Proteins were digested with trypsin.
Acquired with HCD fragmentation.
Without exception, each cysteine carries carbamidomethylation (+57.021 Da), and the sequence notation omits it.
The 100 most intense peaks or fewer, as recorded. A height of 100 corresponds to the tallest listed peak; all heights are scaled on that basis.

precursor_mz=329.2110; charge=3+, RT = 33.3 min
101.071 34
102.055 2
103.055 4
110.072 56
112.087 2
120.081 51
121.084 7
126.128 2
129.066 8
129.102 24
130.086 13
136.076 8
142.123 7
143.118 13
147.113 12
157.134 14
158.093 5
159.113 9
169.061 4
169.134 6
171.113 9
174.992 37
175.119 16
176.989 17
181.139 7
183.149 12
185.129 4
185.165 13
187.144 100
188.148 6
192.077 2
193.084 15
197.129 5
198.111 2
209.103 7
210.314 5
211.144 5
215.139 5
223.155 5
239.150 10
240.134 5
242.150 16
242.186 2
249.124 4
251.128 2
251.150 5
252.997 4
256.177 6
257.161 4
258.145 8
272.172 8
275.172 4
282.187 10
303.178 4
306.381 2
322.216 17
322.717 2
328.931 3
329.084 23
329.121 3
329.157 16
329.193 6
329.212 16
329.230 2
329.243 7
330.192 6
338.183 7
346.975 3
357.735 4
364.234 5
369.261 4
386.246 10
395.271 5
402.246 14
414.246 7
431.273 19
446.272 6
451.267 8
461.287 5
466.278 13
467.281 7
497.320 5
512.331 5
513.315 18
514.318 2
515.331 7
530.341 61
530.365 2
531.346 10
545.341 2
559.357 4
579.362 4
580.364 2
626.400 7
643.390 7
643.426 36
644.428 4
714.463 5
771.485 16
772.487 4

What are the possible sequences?
TLGAIVRQK, high, 99%

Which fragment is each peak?
101.071 immonium Q; 112.087 immonium R-NH3; 129.102 y1-H2O; 130.086 y1-NH3; 147.113 y1; 187.144 a2; 188.148 a2 isotope; 197.129 b2-H2O; 215.139 b2; 242.150 int(LGA); 257.161 y4-NH3²⁺; 258.145 y2-NH3; 275.172 y2; 322.216 y5²⁺; 322.717 y5²⁺ isotope; 329.212 p³⁺; 357.735 y6²⁺; 369.261 int(IVR); 386.246 y7²⁺; 414.246 y3-NH3; 431.273 y3; 497.320 int(IVRQ); 512.331 y4-H2O; 513.315 y4-NH3; 514.318 y4-NH3 isotope; 530.341 y4; 531.346 y4 isotope; 626.400 y5-NH3; 643.426 y5; 644.428 y5 isotope; 714.463 y6; 771.485 y7; 772.487 y7 isotope

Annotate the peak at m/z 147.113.
m/z 147.113 is y1: the last residue (K), charge 1+.

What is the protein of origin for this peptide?
Peroxisomal multifunctional enzyme type 2 (HSD17B4, P51659), residues 252 to 260.

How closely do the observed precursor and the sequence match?
Expected m/z 329.2099; deviation +3.2 ppm.

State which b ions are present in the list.
b2.